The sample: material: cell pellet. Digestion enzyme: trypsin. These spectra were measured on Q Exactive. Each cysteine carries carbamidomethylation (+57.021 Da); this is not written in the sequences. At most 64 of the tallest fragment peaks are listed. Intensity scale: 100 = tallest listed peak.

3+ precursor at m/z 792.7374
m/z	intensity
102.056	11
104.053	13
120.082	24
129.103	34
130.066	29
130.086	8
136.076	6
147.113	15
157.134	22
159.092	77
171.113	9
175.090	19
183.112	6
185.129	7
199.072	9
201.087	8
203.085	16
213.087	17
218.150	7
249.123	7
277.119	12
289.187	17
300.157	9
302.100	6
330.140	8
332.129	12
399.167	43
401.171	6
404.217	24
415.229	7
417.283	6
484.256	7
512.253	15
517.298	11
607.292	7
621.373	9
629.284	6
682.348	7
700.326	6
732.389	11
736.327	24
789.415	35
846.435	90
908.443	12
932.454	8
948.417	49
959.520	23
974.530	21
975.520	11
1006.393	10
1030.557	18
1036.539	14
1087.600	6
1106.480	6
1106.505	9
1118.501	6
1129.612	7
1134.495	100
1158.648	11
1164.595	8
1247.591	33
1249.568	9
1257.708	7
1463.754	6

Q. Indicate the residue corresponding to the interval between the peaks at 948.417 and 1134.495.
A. The interval measures 186.078 and matches tryptophan (W), residue mass 186.079.

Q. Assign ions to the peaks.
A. 147.113 (y1 +K), 218.150 (y2 +A), 289.187 (y3 +A), 404.217 (y4 +D), 517.298 (y5 +L), 732.389 (y8 +GSA), 789.415 (y9 +G), 846.435 (y10 +G), 959.520 (y11 +I), 1030.557 (y12 +A), 1129.612 (y13 +V), 607.292 (b5), 736.327 (b6 +E), 948.417 (b8 +PD), 1134.495 (b9 +W), 1247.591 (b10 +I), 129.103 (y1-H2O), 130.086 (y1-NH3), 1106.505 (a9), 157.134 (internal AI-CO), 171.113 (internal VA), 175.090 (internal MA-CO), 185.129 (internal AI), 201.087 (internal AE), 203.085 (internal MA), 213.087 (internal PD), 249.123 (internal EF-CO), 277.119 (internal EF), 300.157 (internal ALD), 332.129 (internal MAE), 399.167 (internal PDW), 512.253 (internal PDWI), 102.056 (Imm-E), 104.053 (Imm-M), 120.082 (Imm-F), 159.092 (Imm-W)

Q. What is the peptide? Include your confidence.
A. KMAEFEPDWIVAIGGGSALDAAK [confident, 99%]

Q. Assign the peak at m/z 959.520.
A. The peak at m/z 959.520 is the ion y11, which here means the last 11 residues (IGGGSALDAAK), charge 1+.

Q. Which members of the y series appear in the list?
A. y1, y2, y3, y4, y5, y8, y9, y10, y11, y12 and y13.